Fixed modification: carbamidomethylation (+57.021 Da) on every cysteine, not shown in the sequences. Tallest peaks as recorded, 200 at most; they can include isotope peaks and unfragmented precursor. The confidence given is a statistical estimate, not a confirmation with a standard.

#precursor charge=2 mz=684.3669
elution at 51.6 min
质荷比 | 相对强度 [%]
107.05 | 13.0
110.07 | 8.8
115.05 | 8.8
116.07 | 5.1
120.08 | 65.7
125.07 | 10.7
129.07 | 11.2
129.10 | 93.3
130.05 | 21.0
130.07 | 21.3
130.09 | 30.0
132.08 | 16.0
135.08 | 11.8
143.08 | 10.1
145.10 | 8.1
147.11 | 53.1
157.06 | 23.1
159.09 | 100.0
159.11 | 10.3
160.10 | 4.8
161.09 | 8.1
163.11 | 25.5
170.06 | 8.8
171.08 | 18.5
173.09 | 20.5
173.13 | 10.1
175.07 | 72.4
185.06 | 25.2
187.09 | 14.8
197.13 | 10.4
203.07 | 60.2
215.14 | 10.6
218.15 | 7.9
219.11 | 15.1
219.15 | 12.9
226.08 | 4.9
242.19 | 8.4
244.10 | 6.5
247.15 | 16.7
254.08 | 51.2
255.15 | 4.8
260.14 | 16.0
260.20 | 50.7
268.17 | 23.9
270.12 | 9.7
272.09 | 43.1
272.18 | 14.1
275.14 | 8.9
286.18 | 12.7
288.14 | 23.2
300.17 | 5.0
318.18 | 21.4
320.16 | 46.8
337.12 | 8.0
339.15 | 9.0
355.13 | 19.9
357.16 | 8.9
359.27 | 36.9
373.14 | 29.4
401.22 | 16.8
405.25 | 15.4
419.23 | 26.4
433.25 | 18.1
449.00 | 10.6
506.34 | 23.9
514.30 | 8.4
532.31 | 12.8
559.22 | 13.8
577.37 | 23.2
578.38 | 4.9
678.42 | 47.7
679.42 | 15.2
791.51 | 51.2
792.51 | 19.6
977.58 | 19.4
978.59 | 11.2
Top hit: DSSTWLTAFVLK (99%)
Mods: none | Chemical formula: C64H98N14O19 | Monoisotopic mass: 1366.7133 Da | Mass error: +4.4 ppm | Backbone bonds with an ion: 9 of 11 | Source protein: C4a anaphylatoxin (LOC100059239, A0A9L0R7H5) | Residues: 1073-1084
Explained peaks:
| m/z | ion |
|---|---|
| 120.08 | imm. F |
| 129.10 | y(1)-H2O |
| 130.09 | y(1)-NH3 |
| 145.10 | int TA-CO |
| 147.11 | y(1) |
| 159.09 | imm. W |
| 160.10 | imm. W isotope |
| 173.09 | int TA |
| 175.07 | a(2) |
| 185.06 | b(2)-H2O |
| 197.13 | int LT-H2O |
| 203.07 | b(2) |
| 215.14 | int LT |
| 219.11 | int AF |
| 219.15 | int FV-CO |
| 242.19 | y(2)-H2O |
| 247.15 | int FV |
| 260.14 | int TW-CO |
| 260.20 | y(2) |
| 268.17 | int LTA-H2O |
| 270.12 | int TW-H2O |
| 272.09 | b(3)-H2O |
| 272.18 | int WL-CO |
| 286.18 | int LTA |
| 288.14 | int TW |
| 300.17 | int WL |
| 318.18 | int AFV |
| 320.16 | int TAF |
| 359.27 | y(3) |
| 373.14 | b(4)-H2O |
| 401.22 | int TWL |
| 419.23 | int TAFV |
| 433.25 | int LTAF |
| 506.34 | y(4) |
| 559.22 | b(5)-H2O |
| 577.37 | y(5) |
| 578.38 | y(5) isotope |
| 678.42 | y(6) |
| 679.42 | y(6) isotope |
| 791.51 | y(7) |
| 792.51 | y(7) isotope |
| 977.58 | y(8) |
| 978.59 | y(8) isotope |

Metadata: The sample was obtained from Equus caballus. Sample conditions: material: synovial fluid; extract: native (no depletion). Protein digestion was performed with trypsin. MS instrument: Q Exactive.